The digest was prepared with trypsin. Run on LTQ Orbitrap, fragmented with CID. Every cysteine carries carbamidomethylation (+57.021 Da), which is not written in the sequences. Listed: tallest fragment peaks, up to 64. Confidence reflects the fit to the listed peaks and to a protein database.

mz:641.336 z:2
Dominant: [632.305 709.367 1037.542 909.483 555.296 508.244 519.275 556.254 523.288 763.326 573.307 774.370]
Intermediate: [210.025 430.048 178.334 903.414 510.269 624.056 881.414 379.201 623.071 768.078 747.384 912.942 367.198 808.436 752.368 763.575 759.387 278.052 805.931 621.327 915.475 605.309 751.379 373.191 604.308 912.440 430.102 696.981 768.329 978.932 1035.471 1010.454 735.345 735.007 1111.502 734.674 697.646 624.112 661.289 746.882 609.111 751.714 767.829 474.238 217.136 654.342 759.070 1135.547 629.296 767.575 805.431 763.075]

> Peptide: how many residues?
11 residues.

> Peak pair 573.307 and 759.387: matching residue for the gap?
Observed 186.080, residue mass 186.079, matched to tryptophan (W).

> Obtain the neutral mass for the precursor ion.
That works out to 1280.657 Da: (m/z − 1.00728) × 2.

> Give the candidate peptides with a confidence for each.
1. MIQTVWGVGYK | 0.99

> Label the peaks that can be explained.
a2 217.136
y3 367.198
b3 373.191
b4 474.238
y9-H2O++ 510.269
y9++ 519.275
y5 523.288
b5-H2O 555.296
b5 573.307
y6 709.367
b6 759.387
y7 808.436
y8 909.483
b8 915.475
y9 1037.542